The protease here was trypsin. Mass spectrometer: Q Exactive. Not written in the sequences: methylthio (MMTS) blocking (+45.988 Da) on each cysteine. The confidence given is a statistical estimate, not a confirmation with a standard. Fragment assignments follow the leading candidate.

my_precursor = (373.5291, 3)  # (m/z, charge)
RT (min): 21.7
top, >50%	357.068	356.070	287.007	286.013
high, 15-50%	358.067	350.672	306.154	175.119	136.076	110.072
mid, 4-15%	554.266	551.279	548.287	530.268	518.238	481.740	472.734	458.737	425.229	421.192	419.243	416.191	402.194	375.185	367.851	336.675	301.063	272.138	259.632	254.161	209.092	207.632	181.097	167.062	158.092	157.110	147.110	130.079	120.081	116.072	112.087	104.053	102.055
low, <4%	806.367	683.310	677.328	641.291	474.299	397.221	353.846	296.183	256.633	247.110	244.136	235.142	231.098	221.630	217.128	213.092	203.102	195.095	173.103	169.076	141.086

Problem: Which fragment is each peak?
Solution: 175.12 (y1), 419.24 (y3), 548.29 (y4), 677.33 (y5), 806.37 (y6), 481.74 (y7(2+)), 157.11 (b2(2+)), 221.63 (b3(2+)), 350.67 (b5(2+)), 416.19 (b6(2+)), 472.73 (b7(2+)), 158.09 (y1-NH3), 296.18 (b2-NH3), 425.23 (b3-NH3), 554.27 (b4-NH3), 683.31 (b5-NH3), 367.85 (p-NH3(3+)), 102.06 (immonium E), 104.05 (immonium M), 112.09 (immonium R-NH3)

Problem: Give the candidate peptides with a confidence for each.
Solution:
1. RREEEMLR [very strong, 99%]

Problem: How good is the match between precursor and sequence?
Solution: The mass error is -0.7 ppm, as the calculated m/z is 373.5294.

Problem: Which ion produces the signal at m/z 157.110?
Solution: Assignment for m/z 157.110: b2(2+), i.e. the first 2 residues (RR), charge 2+.

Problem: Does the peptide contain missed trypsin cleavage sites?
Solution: The count is 2, after R1 and R2.

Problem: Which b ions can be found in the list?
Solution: b2, b3, b5, b6 and b7.